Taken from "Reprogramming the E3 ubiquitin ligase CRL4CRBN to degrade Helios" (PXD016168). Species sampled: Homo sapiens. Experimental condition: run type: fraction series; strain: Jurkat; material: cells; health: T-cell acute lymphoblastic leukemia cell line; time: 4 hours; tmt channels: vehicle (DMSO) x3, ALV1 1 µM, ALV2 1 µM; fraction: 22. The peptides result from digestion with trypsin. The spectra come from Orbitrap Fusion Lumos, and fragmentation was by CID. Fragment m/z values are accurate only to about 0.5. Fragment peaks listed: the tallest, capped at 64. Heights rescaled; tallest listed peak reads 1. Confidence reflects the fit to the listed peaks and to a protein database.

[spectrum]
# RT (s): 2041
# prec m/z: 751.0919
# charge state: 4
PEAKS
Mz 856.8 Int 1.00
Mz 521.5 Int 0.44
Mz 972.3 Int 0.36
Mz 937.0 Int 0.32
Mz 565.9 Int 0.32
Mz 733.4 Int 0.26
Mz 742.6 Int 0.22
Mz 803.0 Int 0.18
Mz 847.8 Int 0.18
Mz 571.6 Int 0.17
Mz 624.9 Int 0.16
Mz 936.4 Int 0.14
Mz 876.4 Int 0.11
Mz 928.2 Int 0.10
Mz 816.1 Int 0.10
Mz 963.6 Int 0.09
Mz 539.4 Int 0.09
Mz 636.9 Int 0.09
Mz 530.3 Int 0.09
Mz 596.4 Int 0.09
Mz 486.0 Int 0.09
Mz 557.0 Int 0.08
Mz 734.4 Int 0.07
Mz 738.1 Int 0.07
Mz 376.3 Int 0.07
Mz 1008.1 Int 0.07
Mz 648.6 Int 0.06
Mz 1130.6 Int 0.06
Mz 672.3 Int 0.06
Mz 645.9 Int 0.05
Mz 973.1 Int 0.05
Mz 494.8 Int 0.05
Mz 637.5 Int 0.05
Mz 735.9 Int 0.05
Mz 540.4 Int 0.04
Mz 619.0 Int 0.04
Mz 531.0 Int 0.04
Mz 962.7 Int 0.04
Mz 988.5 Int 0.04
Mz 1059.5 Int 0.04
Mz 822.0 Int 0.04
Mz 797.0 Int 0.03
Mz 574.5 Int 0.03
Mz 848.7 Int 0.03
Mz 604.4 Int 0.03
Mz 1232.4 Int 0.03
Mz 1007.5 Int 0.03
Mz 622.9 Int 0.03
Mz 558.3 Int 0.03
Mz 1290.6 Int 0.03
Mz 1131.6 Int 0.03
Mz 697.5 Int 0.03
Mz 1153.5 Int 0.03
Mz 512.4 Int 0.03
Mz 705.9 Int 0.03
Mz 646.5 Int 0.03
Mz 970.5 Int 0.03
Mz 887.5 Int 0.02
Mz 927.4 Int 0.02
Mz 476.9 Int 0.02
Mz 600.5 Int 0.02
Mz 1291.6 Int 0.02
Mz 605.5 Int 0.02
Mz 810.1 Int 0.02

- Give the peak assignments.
  y1 +K[TMT6plex] = 376.3, y2 +Y = 539.4, y3 +G = 596.4, y4 +T = 697.5, y13(2+) = 856.8, y13(3+) = 571.6, y14(2+) +C[Carbamidomethyl] = 936.4, y14(3+) = 624.9, y15(2+) +A = 972.3, y16(2+) +A = 1007.5, b4 = 604.4, b5 +E = 733.4, b7 +PG = 887.5, b8 +T = 988.5, b9 +A = 1059.5, b9(2+) = 530.3, b10 +A = 1130.6, b11 +C[Carbamidomethyl] = 1290.6, y2-18 = 521.5, b8-18 = 970.5, b13-18(2+) = 742.6, y13-18(2+) or y13-17(2+) = 847.8, y2 M+1 = 540.4, b5 M+1 = 734.4, b10 M+1 = 1131.6, b11 M+1 = 1291.6

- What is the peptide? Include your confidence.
  [TMT6plex]-DGSDEPGTAAC[Carbamidomethyl]PNGSFHC[Carbamidomethyl]TNTGYK[TMT6plex]
Match probability: 99%

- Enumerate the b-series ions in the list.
  b4, b5, b7, b8, b9, b10 and b11.